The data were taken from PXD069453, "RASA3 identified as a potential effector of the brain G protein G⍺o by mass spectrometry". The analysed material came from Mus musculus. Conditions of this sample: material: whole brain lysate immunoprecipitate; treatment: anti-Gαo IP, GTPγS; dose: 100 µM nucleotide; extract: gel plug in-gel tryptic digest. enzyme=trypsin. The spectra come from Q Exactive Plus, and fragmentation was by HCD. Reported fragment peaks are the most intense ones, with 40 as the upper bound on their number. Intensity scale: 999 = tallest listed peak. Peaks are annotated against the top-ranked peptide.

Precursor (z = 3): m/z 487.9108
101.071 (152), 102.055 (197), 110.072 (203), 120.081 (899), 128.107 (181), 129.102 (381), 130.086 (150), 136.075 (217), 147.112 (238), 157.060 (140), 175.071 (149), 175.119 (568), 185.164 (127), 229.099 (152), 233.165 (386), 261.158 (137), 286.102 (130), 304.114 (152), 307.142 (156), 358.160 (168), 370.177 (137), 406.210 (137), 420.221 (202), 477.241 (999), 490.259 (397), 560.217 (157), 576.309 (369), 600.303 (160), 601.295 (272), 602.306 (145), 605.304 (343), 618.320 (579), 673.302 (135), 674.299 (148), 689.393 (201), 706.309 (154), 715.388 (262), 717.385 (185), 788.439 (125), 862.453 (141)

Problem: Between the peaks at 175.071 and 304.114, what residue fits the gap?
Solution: Here the gap is 129.043, a match for glutamate (E) with its residue mass of 129.043.

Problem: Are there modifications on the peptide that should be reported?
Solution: Negative.

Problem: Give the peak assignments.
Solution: 101.071 (imm. Q), 102.055 (imm. E), 157.060 (b2-H2O), 175.071 (b2), 175.119 (y1), 286.102 (b3-H2O), 304.114 (b3), 490.259 (y4), 600.303 (y5-H2O), 601.295 (y5-NH3), 618.320 (y5), 674.299 (b6), 717.385 (y6)

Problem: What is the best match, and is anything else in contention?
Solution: SSEIEQAVQSLDR, probability 99%

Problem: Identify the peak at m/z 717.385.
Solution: At m/z 717.385 the ion is y6, which denotes the last 6 residues (VQSLDR), charge 1+.